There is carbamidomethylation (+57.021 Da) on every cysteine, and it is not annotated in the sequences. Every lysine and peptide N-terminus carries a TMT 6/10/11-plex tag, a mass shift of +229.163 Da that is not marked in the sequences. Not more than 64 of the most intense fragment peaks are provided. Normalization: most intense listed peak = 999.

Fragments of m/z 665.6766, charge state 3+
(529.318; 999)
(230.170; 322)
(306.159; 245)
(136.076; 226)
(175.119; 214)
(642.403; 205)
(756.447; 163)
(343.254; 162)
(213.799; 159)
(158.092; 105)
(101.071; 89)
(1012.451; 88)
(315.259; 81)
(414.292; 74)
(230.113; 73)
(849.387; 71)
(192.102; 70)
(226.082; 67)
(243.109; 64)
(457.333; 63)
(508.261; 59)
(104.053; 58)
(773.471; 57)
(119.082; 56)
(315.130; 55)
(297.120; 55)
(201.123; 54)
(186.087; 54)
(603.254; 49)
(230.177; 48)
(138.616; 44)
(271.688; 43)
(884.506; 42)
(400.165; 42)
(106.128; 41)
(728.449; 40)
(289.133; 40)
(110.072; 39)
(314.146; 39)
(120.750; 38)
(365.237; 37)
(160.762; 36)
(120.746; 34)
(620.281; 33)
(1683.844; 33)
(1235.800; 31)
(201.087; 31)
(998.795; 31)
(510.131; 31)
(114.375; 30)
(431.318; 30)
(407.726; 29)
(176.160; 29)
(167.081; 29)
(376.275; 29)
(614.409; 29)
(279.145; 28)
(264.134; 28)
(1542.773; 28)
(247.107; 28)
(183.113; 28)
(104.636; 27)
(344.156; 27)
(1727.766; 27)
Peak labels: 175.119: y1 | 306.159: y2 | 620.281: y5 | 849.387: y7 | 1012.451: y8 | 343.254: b1 | 414.292: b2 | 529.318: b3 | 642.403: b4 | 756.447: b5 | 884.506: b6 | 158.092: y1-NH3 | 289.133: y2-NH3 | 603.254: y5-NH3 | 315.259: a1 | 614.409: a4 | 728.449: a5 | 186.087: int. NA | 201.087: int. AE | 230.113: int. TQ | 243.109: int. NQ | 297.120: int. NAE-H2O | 314.146: int. QNA | 315.130: int. NAE | 344.156: int. TQN | 101.071: imm(Q) | 104.053: imm(M) | 136.076: imm(Y) | 230.170: intact tag
Rank 1: IADINQVYTQNAEMR
Conf.: very high, 99%
Also possible: none
Calculated mass: 1994.0094 Da | Mass error: -0.7 ppm | Intensity explained: 72% | Bonds covered: 11 of 14 | Source protein: Proteasome subunit alpha type-6 (Prosalpha1, Q9XZJ4) | Measured neutral mass: 1994.008 Da

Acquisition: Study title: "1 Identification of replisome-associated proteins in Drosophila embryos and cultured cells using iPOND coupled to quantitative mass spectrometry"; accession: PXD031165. Derived from Drosophila melanogaster. Sample conditions: material: whole embryos; time: 3-5 h after egg laying (post-MZT); extract: iPOND streptavidin pull-down of EdU-labelled nascent chromatin; multiplexed conditions: EdU pulse and thymidine chase replicates. Digestion enzyme: trypsin. Fragmentation mode: HCD.